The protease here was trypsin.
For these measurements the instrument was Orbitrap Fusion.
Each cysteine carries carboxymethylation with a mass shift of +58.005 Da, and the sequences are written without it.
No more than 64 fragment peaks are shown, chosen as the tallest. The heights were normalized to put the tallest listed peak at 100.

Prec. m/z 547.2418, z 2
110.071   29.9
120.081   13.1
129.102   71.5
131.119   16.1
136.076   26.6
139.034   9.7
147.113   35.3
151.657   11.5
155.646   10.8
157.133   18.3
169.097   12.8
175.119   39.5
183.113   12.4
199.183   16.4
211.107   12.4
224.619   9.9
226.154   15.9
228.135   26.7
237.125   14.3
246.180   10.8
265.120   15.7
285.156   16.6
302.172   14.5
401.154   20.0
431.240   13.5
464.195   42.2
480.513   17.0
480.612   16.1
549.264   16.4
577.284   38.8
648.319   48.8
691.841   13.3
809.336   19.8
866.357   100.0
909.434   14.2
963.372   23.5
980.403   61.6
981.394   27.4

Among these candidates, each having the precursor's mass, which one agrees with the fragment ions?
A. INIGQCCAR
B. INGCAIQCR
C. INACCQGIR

Chosen: B (INGCAIQCR).

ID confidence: almost certain, 99%
Labelled peaks: [(175.119, "y1"), (464.195, "y3"), (577.284, "y4"), (648.319, "y5"), (809.336, "y6"), (866.357, "y7"), (980.403, "y8"), (228.135, "b2"), (285.156, "b3"), (963.372, "y8-NH3"), (211.107, "b2-NH3")]